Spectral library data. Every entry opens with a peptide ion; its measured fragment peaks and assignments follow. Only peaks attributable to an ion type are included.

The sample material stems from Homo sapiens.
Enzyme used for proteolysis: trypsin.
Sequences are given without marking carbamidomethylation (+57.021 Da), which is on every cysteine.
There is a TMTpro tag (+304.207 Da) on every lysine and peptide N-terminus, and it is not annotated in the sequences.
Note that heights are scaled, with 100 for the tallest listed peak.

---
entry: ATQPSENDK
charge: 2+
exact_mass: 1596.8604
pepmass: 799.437
m_z: [305.215,348.257,376.252,428.175,451.320,459.288,477.299,543.205,566.344,577.364,587.345,605.358,680.390,789.441,809.430,896.458,918.482,975.502,993.518,1032.524,1104.547,1147.545,1222.624]
intensity: [42,26,83,4,63,11,42,6,14,27,18,82,21,6,6,11,11,5,100,4,10,16,11]
ion: ["intact tag","a1","b1","internal PSEN","y1","b2-H2O","b2","internal PSEND","y2","a3","b3-H2O","b3","y3","b5","y4","y5","b6","y6-H2O","y6","b7","y7-NH3","b8","y8"]
Assignment confidence: 0.99

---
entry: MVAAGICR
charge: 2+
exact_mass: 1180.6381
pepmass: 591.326
m_z: [112.087,158.092,175.119,299.171,305.215,313.187,318.123,331.144,335.149,408.260,431.207,436.255,488.229,505.255,535.323,559.265,576.292,606.360,630.303,647.329,677.397,734.419,746.397,847.503]
intensity: [23,30,100,9,20,10,89,8,19,18,8,45,10,20,31,12,18,45,10,20,19,60,22,9]
ion: ["R-NH3 immonium","y1-NH3","y1","internal VAAG","intact tag","internal AAGI","y2-NH3","internal GIC","y2","a1","y3-NH3","b1","y4-NH3","y4","b2","y5-NH3","y5","b3","y6-NH3","y6","b4","b5","y7","b6"]
Assignment confidence: 0.99